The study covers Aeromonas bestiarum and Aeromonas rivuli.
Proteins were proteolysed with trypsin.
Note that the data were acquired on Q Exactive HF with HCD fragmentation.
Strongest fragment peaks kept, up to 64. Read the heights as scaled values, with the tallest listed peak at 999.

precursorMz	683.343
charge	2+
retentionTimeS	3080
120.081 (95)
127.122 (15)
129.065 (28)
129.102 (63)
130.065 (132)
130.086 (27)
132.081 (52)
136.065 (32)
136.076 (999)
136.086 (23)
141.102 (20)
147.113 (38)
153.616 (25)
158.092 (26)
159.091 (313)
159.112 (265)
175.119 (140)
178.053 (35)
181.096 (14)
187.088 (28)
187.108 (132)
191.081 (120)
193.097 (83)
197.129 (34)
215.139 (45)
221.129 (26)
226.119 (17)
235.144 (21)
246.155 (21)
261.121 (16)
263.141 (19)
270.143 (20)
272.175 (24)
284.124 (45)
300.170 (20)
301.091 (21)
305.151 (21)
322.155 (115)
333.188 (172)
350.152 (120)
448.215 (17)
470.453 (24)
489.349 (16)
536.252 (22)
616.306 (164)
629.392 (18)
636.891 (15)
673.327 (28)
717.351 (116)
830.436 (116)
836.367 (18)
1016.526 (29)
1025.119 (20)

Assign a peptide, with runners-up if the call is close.
#1 SVYWLTPADSAR [high]

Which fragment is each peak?
136.076 (imm. Y) | 159.091 (imm. W) | 159.112 (a2+) | 333.188 (y3+) | 616.306 (y6+) | 175.119 (y1+) | 187.108 (b2+) | 350.152 (int YW) | 830.436 (y8+) | 717.351 (y7+) | 322.155 (int YW-CO) | 215.139 (int LT) | 284.124 (int PAD) | 197.129 (int LT-H2O) | 1016.526 (y9+) | 158.092 (y1-NH3+) | 272.175 (int WL-CO) | 536.252 (b4+) | 235.144 (int VY-CO) | 246.155 (y2+) | 270.143 (int TPA) | 300.170 (int WL) | 263.141 (int VY) | 448.215 (y4+)

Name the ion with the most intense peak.
m/z 136.076 is due to imm. Y, that is, the immonium ion of tyrosine.